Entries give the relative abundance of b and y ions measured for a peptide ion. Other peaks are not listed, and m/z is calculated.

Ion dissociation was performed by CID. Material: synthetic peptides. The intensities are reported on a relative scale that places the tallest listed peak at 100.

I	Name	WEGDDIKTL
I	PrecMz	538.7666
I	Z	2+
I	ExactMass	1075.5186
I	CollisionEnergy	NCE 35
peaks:
233.150, 20 y2
237.668, 1 y4(2+)
295.181, 10 y5(2+)
316.129, 36 b2
361.245, 28 y3
373.151, 8 b3
381.206, 6 y7(2+)
473.219, 92 b8(2+)
488.178, 12 b4
589.356, 9 y5
603.205, 14 b5
704.383, 4 y6
716.289, 10 b6
761.404, 100 y7
844.384, 17 b7
890.447, 7 y8
945.431, 13 b8
$$$$

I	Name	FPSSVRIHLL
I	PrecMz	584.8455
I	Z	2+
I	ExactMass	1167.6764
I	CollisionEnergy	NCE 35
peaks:
245.128, 14 b2
245.186, 14 y2
326.219, 2 y5(2+)
332.160, 5 b3
382.245, 8 y3
394.227, 2 b7(2+)
419.193, 2 b4
419.269, 2 y7(2+)
462.756, 57 b8(2+)
462.785, 57 y8(2+)
495.329, 6 y4
511.311, 77 y9(2+)
519.298, 100 b9(2+)
651.430, 9 y5
674.362, 6 b6
750.498, 5 y6
787.446, 9 b7
837.531, 7 y7
924.505, 46 b8
924.562, 46 y8
1021.615, 2 y9
1037.589, 1 b9
$$$$

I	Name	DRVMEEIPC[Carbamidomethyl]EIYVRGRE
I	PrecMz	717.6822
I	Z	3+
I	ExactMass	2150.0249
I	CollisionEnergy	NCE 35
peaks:
259.146, 6 y4(2+)
272.135, 5 b2
304.162, 2 y2
308.680, 4 y5(2+)
316.147, 4 b5(2+)
361.183, 11 y3
371.204, 7 b3
380.668, 3 b6(2+)
390.212, 5 y6(2+)
437.210, 5 b7(2+)
446.754, 51 y7(2+)
485.737, 7 b8(2+)
502.244, 15 b4
511.275, 6 y8(2+)
517.284, 7 y4
565.752, 8 b9(2+)
591.290, 14 y9(2+)
616.353, 14 y5
630.273, 34 b10(2+)
631.287, 63 b5
639.817, 62 y10(2+)
686.815, 26 b11(2+)
696.359, 97 y11(2+)
760.329, 100 b6
760.880, 100 y12(2+)
768.347, 5 b12(2+)
779.416, 8 y6
817.881, 10 b13(2+)
825.401, 36 y13(2+)
873.413, 76 b7
890.921, 74 y14(2+)
892.500, 13 y7
895.932, 10 b14(2+)
924.443, 9 b15(2+)
940.456, 91 y15(2+)
970.466, 6 b8
1002.493, 9 b16(2+)
1018.506, 2 y16(2+)
1021.543, 3 y8
1130.497, 5 b9
1181.573, 1 y9
1259.539, 23 b10
1278.626, 2 y10
1372.624, 2 b11
1391.710, 1 y11
1634.755, 1 b13
$$$$

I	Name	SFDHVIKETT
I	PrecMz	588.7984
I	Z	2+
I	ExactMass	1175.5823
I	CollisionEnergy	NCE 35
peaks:
293.635, 1 b5(2+)
296.171, 11 y5(2+)
345.705, 1 y6(2+)
350.135, 9 b3
350.156, 9 y3
350.177, 9 b6(2+)
471.748, 19 y8(2+)
478.745, 51 b8(2+)
487.194, 27 b4
529.269, 100 b9(2+)
545.282, 3 y9(2+)
586.262, 3 b5
591.335, 25 y5
690.403, 20 y6
699.346, 73 b6
827.441, 28 b7
827.462, 28 y7
942.489, 7 y8
956.484, 13 b8
1057.531, 5 b9
1089.557, 1 y9
$$$$

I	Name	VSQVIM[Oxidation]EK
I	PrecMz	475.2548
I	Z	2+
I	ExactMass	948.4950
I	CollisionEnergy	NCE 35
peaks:
147.113, 2 y1
187.108, 20 b2
268.641, 2 y4(2+)
276.155, 9 y2
315.166, 26 b3
382.205, 89 y6(2+)
414.235, 43 b4
423.191, 46 y3
425.721, 35 y7(2+)
527.319, 20 b5
536.275, 100 y4
635.343, 91 y5
674.354, 6 b6
763.402, 75 y6
803.397, 5 b7
850.434, 31 y7
$$$$

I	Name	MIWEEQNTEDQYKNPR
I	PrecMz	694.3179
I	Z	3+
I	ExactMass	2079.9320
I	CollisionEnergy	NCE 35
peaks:
245.132, 4 b2
272.172, 1 y2
339.190, 1 y5(2+)
386.215, 2 y3
403.219, 1 y6(2+)
431.211, 5 b3
460.733, 3 y7(2+)
514.310, 1 y4
525.254, 1 y8(2+)
560.254, 5 b4
575.778, 2 y9(2+)
632.799, 8 y10(2+)
677.373, 7 y5
689.296, 1 b5
761.350, 21 y12(2+)
805.432, 1 y6
817.355, 4 b6
825.871, 23 y13(2+)
848.370, 2 b13(2+)
905.391, 1 b14(2+)
918.911, 100 y14(2+)
920.458, 8 y7
953.917, 1 b15(2+)
975.453, 6 y15(2+)
1032.446, 1 b8
1049.501, 1 y8
1150.549, 1 y9
1161.488, 1 b9
1276.515, 1 b10
1567.637, 1 b12
$$$$

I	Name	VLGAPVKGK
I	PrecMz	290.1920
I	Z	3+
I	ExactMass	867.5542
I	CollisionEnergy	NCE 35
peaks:
147.113, 1 y1
166.618, 1 y3(2+)
204.134, 1 y2
213.160, 19 b2
264.679, 21 y5(2+)
270.181, 1 b3
300.197, 1 y6(2+)
328.708, 100 y7(2+)
332.229, 1 y3
333.221, 1 b7(2+)
341.218, 1 b4
385.250, 26 y8(2+)
431.298, 1 y4
438.271, 1 b5
528.350, 2 y5
537.340, 1 b6
656.409, 1 y7
$$$$